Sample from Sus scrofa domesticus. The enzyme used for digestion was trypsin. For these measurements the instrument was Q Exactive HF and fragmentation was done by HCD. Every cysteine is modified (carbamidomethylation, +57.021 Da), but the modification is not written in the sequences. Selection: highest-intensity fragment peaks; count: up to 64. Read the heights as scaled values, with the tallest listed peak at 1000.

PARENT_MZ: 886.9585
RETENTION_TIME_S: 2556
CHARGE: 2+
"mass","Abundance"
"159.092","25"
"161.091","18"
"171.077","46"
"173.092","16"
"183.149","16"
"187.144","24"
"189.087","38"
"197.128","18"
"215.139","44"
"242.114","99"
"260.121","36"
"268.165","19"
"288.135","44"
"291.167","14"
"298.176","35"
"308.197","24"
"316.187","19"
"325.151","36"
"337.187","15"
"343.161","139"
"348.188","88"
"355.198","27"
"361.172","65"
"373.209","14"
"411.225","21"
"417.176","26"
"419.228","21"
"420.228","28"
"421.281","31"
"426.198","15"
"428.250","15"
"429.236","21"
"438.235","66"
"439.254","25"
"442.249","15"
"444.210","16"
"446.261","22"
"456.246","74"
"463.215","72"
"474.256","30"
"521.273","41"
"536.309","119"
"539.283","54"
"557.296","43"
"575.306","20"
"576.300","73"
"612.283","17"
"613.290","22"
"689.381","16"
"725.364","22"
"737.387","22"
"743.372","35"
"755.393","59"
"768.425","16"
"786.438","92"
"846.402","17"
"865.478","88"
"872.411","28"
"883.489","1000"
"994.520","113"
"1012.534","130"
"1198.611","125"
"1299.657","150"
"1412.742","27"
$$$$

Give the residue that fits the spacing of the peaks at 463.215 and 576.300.
Taking the difference yields 113.085, in agreement with leucine or isoleucine (L/I), residue mass 113.084.

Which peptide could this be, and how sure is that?
  TSATLTWEPPLLDGGSK 99%

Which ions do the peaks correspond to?
159.09	immonium W
161.09	a2
171.08	b2-H2O
173.09	int. AT
187.14	int. TL-CO
189.09	b2
197.13	int. TL-H2O
215.14	int. TL
242.11	b3-H2O
260.12	b3
288.14	int. TW
291.17	y3
298.18	int. TLT-H2O
308.20	int. PPL
316.19	int. TLT
343.16	b4-H2O
348.19	y4
361.17	b4
373.21	int. SATL
417.18	int. TWE
421.28	int. PPLL
439.25	int. PLLD
442.25	y9^2
446.26	a5
456.25	b5-H2O
463.22	y5
474.26	b5
536.31	int. PPLLD
557.30	b6-H2O
575.31	b6
576.30	y6
689.38	y7
743.37	b7-H2O
768.43	y8-H2O
786.44	y8
865.48	y9-H2O
872.41	b8-H2O
883.49	y9
994.52	y10-H2O
1012.53	y10
1198.61	y11
1299.66	y12
1412.74	y13

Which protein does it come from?
Titin (A0A480SN35), residues 16741 to 16757; the same sequence is also encoded elsewhere (other genes: 19).

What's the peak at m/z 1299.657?
m/z 1299.657 is identified as y12, representing the last 12 residues (TWEPPLLDGGSK), charge 1+.

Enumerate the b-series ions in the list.
b2, b3, b4, b5 and b6.